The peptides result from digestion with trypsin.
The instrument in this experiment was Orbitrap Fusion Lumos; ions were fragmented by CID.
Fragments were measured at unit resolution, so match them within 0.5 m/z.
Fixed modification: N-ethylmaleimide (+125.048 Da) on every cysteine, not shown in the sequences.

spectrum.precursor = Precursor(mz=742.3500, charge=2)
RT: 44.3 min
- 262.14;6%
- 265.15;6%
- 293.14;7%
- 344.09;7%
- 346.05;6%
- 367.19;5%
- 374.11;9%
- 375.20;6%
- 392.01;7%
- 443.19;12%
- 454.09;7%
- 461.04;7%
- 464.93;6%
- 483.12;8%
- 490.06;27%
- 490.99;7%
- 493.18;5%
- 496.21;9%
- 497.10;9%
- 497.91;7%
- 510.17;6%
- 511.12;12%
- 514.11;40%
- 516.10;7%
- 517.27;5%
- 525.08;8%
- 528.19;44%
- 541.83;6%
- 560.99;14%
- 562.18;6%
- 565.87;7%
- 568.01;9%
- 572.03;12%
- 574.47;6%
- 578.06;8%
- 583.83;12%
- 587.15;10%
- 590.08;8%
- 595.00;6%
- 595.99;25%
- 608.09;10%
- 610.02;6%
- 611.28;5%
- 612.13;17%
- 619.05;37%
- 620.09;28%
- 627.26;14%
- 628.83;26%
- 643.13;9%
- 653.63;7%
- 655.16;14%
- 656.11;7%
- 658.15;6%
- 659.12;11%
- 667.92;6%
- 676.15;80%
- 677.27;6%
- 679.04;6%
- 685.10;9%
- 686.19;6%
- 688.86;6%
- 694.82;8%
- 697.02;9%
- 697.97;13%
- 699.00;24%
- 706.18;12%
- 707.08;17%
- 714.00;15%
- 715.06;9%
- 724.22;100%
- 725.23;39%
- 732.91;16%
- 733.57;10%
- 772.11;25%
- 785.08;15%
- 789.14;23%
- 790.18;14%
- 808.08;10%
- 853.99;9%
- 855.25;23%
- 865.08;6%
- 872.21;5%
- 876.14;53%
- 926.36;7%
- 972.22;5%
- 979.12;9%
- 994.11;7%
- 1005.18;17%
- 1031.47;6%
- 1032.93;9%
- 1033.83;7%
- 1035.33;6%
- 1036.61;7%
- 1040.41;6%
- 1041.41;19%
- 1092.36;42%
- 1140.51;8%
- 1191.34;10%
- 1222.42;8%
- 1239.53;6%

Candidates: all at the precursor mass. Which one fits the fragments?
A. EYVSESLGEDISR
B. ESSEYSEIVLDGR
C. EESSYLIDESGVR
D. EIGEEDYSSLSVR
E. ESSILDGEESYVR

The answer is A, EYVSESLGEDISR. The number of matched b and y ions is 19 for A, 1 for B, 2 for C, 3 for D and 2 for E.

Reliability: 99%
Ion assignments:
| m/z | ion |
|---|---|
| 676.15 | y6 |
| 876.14 | y8 |
| 1092.36 | y10 |
| 619.05 | y5 |
| 490.06 | y4 |
| 789.14 | y7 |
| 1005.18 | y9 |
| 659.12 | y6-NH3 |
| 1191.34 | y11 |
| 808.08 | b7 |
| 608.09 | b5 |
| 590.08 | b5-H2O |
| 1222.42 | b11 |
| 392.01 | b3 |
| 490.99 | y4 isotope |
| 994.11 | b9 |
| 461.04 | b4-H2O |
| 865.08 | b8 |
| 677.27 | y6 isotope |
| 658.15 | y6-H2O |